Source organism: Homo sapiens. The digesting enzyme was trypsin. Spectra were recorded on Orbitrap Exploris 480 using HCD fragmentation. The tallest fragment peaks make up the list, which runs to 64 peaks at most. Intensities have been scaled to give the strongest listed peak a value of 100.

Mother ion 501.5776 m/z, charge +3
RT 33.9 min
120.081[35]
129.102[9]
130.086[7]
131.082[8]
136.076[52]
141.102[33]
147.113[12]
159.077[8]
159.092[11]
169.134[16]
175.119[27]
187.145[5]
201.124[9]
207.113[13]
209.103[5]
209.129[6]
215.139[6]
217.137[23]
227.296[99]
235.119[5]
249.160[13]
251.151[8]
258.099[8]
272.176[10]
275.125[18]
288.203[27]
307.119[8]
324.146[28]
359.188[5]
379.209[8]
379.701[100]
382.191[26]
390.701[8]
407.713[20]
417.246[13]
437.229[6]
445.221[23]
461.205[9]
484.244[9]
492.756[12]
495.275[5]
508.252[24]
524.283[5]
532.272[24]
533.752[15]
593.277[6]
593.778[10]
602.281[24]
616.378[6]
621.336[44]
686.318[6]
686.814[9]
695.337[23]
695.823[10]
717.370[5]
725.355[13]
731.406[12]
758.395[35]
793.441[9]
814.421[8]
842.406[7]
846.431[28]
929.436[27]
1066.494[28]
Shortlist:
1. IWHHSFYN[Deamidated]ELR | confident
Chemical formula: C71H95N19O18
Monoisotopic mass: 1501.7102 Da
Precursor error: +0.5 ppm
Bonds covered: 9 of 10
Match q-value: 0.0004
Ion assignments:
| m/z | ion |
|---|---|
| 175.119 | y1 |
| 288.203 | y2 |
| 417.246 | y3 |
| 209.129 | y3²⁺ |
| 532.272 | y4 |
| 695.337 | y5 |
| 842.406 | y6 |
| 929.436 | y7 |
| 1066.494 | y8 |
| 533.752 | y8²⁺ |
| 602.281 | y9²⁺ |
| 437.229 | b3 |
| 593.277 | y9-H2O²⁺ |
| 686.318 | y10-H2O²⁺ |
| 686.814 | y10-NH3²⁺ |
| 272.176 | a2 |
| 461.205 | int. WHH |
| 120.081 | F immonium |
| 136.076 | Y immonium |
| 159.092 | W immonium |